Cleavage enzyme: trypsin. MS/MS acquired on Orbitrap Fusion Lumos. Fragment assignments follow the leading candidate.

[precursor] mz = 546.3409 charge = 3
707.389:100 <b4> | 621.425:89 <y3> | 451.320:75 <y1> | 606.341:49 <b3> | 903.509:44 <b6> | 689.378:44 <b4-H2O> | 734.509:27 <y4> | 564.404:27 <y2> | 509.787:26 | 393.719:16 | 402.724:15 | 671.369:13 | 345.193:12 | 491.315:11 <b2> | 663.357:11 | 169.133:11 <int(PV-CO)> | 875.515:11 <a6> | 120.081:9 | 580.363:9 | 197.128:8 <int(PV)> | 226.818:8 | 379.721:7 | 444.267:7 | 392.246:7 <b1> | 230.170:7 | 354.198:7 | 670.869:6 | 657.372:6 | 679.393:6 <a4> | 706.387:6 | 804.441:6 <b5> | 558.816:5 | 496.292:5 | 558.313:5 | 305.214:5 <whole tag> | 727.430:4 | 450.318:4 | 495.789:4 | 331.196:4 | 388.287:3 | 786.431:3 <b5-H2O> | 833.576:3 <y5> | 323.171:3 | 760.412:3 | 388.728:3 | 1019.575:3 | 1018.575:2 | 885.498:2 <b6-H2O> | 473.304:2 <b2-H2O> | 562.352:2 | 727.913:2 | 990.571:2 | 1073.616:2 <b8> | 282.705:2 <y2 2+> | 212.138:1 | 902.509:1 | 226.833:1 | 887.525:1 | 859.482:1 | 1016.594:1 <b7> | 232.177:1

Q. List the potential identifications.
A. [TMTpro]-SVDTPVIGLK[TMTpro] (confidence 99%)

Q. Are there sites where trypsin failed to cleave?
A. None present.

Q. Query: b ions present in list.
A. b1, b2, b3, b4, b5, b6, b7 and b8.

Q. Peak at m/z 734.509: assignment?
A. mz=734.509; ion=y4; description=the last 4 residues (IGLK), charge 1+

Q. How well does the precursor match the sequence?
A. Error -2.9 ppm vs. calculated m/z 546.3425.